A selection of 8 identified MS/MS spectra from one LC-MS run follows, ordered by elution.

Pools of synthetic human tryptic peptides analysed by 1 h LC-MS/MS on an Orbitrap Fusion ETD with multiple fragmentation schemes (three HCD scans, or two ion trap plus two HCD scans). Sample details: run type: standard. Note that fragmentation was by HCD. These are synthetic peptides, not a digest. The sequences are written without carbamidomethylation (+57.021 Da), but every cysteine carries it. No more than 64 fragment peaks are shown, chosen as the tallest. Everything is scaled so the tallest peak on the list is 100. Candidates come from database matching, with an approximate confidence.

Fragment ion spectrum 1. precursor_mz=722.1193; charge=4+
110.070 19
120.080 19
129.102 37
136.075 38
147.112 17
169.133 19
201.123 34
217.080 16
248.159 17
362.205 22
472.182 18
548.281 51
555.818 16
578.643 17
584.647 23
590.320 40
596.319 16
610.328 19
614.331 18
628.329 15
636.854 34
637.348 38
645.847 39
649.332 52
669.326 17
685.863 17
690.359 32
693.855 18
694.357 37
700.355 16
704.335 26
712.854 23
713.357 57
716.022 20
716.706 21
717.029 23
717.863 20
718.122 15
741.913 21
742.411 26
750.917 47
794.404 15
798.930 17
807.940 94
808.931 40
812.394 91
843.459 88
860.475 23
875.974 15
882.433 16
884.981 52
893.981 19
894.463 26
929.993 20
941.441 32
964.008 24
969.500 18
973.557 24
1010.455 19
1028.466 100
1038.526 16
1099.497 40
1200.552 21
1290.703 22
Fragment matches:
147.112,y1 +K
248.159,y2 +T
362.205,y3 +N
548.281,y4 +W
649.332,y5 +T
812.394,y6 +Y
941.441,y7 +E
1028.466,y8 +S
1099.497,y9 +A
1200.552,y10 +T
969.500,b9
610.328,b11^2+ +HL
1290.703,b12 +A
645.847,b12^2+
750.917,b14^2+ +PL
807.940,b15^2+ +N
843.459,b16^2+ +A
893.981,b17^2+ +T
596.319,b17^3+
129.102,y1-18
1010.455,y8-18
636.854,b12-18^2+
685.863,b13-17^2+
741.913,b14-18^2+
742.411,b14-17^2+
798.930,b15-18^2+
884.981,b17-18^2+
964.008,b19-18^2+
201.123,a2
717.863,precursor-17^4+
217.080,SE internal
110.070,H immonium
136.075,Y immonium
Proposed peptide: EVQSAGQRIHLAPLNATASEYTWNTK - confident
Neutral mass: 2884.448 Da
Order not fixed by the main ion series: E1-I9, H10-L11, P13-L14

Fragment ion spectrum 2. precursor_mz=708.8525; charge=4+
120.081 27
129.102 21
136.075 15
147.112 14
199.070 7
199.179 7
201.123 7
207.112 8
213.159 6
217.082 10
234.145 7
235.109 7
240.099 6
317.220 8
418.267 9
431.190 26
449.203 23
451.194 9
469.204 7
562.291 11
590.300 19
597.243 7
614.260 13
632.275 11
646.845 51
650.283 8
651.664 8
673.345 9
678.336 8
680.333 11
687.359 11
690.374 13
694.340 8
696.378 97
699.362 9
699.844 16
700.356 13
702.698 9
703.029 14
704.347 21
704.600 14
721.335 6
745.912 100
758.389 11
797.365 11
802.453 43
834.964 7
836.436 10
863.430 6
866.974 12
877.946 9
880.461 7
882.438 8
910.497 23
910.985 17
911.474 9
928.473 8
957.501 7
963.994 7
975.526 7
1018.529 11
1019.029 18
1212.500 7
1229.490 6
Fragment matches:
147.112,y1 +K
234.145,y2 +S
590.300,y11^2+
646.845,y12^2+ +I
696.378,y13^2+ +V
745.912,y14^2+ +V
802.453,y15^2+ +I
866.974,y16^2+ +E
910.497,y17^2+ +S
1018.529,y19^2+ +SE
650.283,b5
1229.490,b10
129.102,y1-18
240.099,b2-18
469.204,b4-18
632.275,b5-18
704.347,precursor-18^4+
704.600,precursor-17^4+
199.070,SE-18 internal
201.123,IS internal
207.112,FS-28 internal
213.159,IV internal
217.082,SE internal
235.109,FS internal
120.081,F immonium
136.075,Y immonium
1019.029,y19^2+ M+1
Proposed peptide: EQQTYFSESEIVVISRPDSSSTKSK - probable
Neutral mass: 2831.381 Da
Order not fixed by the main ion series: E1-Y5, S7-E8, S15-K23

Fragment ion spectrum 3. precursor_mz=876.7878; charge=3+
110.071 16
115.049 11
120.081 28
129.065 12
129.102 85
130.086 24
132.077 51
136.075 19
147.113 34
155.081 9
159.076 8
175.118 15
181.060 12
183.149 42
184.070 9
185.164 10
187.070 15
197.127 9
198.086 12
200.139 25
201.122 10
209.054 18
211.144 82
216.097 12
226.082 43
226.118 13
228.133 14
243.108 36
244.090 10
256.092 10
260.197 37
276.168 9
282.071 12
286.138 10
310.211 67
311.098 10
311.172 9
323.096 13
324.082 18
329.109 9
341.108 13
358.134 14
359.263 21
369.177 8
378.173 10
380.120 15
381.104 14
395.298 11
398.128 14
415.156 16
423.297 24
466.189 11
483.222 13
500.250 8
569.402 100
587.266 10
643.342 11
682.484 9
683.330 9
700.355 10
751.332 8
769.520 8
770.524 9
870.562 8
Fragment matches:
147.113,y1 +K
260.197,y2 +L
359.263,y3 +V
569.402,y5 +PL
682.484,y6 +L
769.520,y7 +S
870.562,y8 +T
243.108,b2 +NQ
358.134,b3 +D
415.156,b4 +G
129.102,y1-18
130.086,y1-17
226.082,b2-17
341.108,b3-17
398.128,b4-17
228.133,GLG internal
286.138,DGL internal
310.211,PLV internal
423.297,LPLV internal
Proposed peptide: NQDGLGESAKNIEGSSGNTSLPLVLK - probable
Neutral mass: 2627.342 Da
Order not fixed by the main ion series: N1-Q2, L5-N18, P22-L23

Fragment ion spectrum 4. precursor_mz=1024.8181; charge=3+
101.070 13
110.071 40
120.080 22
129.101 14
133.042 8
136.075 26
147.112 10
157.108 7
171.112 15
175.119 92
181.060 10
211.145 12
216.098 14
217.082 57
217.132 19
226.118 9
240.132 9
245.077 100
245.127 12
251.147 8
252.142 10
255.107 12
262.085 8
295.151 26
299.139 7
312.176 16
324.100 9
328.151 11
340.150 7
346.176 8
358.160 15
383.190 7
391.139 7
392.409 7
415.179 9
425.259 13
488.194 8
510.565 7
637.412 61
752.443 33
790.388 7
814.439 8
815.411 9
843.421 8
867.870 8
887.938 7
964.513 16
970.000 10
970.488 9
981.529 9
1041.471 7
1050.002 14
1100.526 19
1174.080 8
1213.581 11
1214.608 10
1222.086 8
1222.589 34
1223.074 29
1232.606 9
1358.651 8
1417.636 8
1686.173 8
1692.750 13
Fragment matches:
175.119,y1 +R
312.176,y2 +H
425.259,y3 +L
637.412,y5 +VL
752.443,y6 +D
964.513,y8 +PD
1222.086,y19^2+
245.077,b2 +DE
358.160,b3 +I
415.179,b4 +G
157.108,y1-18
295.151,y2-17
1213.581,y19-17^2+
340.150,b3-18
217.082,a2
171.112,IG internal
216.098,SQ internal
217.132,PF-28 internal
226.118,QP internal
245.127,PF internal
262.085,TC internal
324.100,CY internal
346.176,PFT internal
101.070,Q immonium
110.071,H immonium
120.080,F immonium
133.042,C(cam) immonium
136.075,Y immonium
Proposed peptide: DEIGSQPFTCYFNQHQRPDDVLLHR - probable
Neutral mass: 3071.432 Da
Order not fixed by the main ion series: D1-E2, S5-Q6, P7-R17, P18-D19, V21-L22

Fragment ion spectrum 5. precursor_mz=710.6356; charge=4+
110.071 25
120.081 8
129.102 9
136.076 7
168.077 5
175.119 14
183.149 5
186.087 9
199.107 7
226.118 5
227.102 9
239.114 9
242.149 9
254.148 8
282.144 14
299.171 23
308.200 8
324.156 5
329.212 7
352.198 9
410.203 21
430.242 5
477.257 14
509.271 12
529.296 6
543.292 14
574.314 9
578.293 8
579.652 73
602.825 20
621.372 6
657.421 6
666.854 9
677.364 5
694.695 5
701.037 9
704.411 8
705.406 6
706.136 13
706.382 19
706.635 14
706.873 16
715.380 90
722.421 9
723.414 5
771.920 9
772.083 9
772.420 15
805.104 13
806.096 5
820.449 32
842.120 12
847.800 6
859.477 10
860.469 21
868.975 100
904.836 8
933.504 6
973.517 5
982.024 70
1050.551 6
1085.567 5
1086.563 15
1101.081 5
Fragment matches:
175.119,y1 +R
657.421,y6
329.212,y6^2+
574.314,y10^2+
602.825,y11^2+ +G
666.854,y12^2+ +Q
715.380,y13^2+ +P
477.257,y13^3+
771.920,y14^2+ +L
820.449,y15^2+ +P
868.975,y16^2+ +P
579.652,y16^3+
933.504,y17^2+ +E
982.024,y18^2+ +P
1101.081,y20^2+ +TH
772.083,y21^3+ +L
805.104,y22^3+ +V
186.087,b2 +QG
299.171,b3 +L
706.873,y13-17^2+
973.517,y18-17^2+
168.077,b2-18
282.144,b3-17
410.203,b4-17
509.271,b5-17
621.372,b6-18
722.421,b7-18
859.477,b8-18
860.469,b8-17
430.242,b8-18^2+
1085.567,b10-18
1086.563,b10-17
543.292,b10-18^2+
706.136,precursor-18^4+
706.382,precursor-17^4+
199.107,PE-28 internal
226.118,PQ internal
227.102,PE internal
239.114,TH internal
242.149,LQ internal
324.156,PEP internal
352.198,LTH internal
110.071,H immonium
136.076,Y immonium
706.635,precursor-17^4+ M+1
772.420,y21^3+ M+1
Proposed peptide: QGLQVLTHPEPPLPQGPYTEGVLGRR - confident
Neutral mass: 2838.513 Da
Order not fixed by the main ion series: Q1-G2, T7-H8, P17-E20, G21-R25

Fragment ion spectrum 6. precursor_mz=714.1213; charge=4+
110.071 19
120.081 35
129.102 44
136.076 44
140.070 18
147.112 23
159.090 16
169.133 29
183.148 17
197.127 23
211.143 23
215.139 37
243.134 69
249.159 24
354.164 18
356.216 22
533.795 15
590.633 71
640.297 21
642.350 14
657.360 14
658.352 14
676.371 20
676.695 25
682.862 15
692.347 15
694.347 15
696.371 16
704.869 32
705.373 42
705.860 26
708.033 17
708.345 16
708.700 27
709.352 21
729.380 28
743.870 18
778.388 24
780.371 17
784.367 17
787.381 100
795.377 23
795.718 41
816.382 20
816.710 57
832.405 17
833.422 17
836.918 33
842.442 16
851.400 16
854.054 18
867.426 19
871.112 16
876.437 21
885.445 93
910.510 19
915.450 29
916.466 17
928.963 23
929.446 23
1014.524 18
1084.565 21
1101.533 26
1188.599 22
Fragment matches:
147.112,y1 +K
778.388,y7
915.450,y8 +H
1101.533,y9 +W
743.870,y13^2+
787.381,y14^2+ +S
836.918,y15^2+ +V
885.445,y16^2+ +P
590.633,y16^3+
928.963,y17^2+ +S
833.422,y23^3+
871.112,y24^3+ +L
243.134,b2 +IE
356.216,b3 +L
129.102,y1-18
876.437,y16-18^2+
533.795,b10-18^2+
215.139,a2
642.350,PKDIST internal
110.071,H immonium
159.090,W immonium
Proposed peptide: IELPKDISTSPVSSQAVWHLTNSSEK - probable
Neutral mass: 2852.456 Da
Order not fixed by the main ion series: I1-E2, P4-T9, S14-V17, L20-E25

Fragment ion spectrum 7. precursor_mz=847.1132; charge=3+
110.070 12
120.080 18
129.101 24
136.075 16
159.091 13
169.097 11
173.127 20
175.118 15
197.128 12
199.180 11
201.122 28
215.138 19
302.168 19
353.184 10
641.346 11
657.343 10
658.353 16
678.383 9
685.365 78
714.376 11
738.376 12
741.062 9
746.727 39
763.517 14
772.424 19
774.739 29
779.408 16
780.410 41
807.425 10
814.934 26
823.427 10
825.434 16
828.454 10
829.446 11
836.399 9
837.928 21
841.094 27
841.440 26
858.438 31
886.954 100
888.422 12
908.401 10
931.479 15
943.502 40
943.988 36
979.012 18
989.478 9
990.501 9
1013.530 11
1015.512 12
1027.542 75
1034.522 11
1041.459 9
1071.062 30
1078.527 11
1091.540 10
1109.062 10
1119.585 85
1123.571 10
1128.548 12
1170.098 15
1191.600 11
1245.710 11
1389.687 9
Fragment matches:
175.118,y1 +R
779.408,y15^2+
814.934,y16^2+ +A
858.438,y17^2+ +S
886.954,y18^2+ +G
943.502,y19^2+ +L
979.012,y20^2+ +A
1027.542,y21^2+ +P
1071.062,y22^2+ +S
1119.585,y23^2+ +P
746.727,y23^3+
1170.098,y24^2+ +T
780.410,y24^3+
201.122,b2 +SL
302.168,b3 +T
173.127,a2
841.094,precursor-18^3+
841.440,precursor-17^3+
169.097,PA internal
197.128,LT-18 internal
215.138,LT internal
353.184,PSPA internal
159.091,W immonium
Proposed peptide: SLTPSPALGSAGSLWIAAERSSPAGR - probable
Neutral mass: 2538.318 Da
Order not fixed by the main ion series: S1-L2, G12-G25

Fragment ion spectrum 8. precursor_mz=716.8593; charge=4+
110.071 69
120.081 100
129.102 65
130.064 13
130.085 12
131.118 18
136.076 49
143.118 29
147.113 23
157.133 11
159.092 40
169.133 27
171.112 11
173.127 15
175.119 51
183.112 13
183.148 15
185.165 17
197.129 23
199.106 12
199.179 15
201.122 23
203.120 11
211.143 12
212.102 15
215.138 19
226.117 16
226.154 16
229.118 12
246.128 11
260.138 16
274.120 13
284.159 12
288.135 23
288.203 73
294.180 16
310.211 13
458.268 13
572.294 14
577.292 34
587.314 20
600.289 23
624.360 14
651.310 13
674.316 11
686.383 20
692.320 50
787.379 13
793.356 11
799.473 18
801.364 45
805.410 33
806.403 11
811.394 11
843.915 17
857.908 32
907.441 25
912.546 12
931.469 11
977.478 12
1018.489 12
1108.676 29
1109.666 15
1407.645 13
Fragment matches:
175.119,y1 +R
288.203,y2 +I
577.292,y5 +SSD
692.320,y6 +D
805.410,y7 +L
600.289,b5
1407.645,b12
801.364,b14^2+ +HG
857.908,b15^2+ +L
907.441,b16^2+ +V
674.316,y6-18
572.294,a5
143.118,GL-28 internal
171.112,GL internal
201.122,LD-28 internal
212.102,PN internal
229.118,LD internal
110.071,H immonium
120.081,F immonium
136.076,Y immonium
159.092,W immonium
Proposed peptide: GREAWPNYYAQAHGLVFVLDSSDIR - probable
Neutral mass: 2863.408 Da
Order not fixed by the main ion series: G1-W5, P6-A12, H13-G14, F17-V18, S21-D23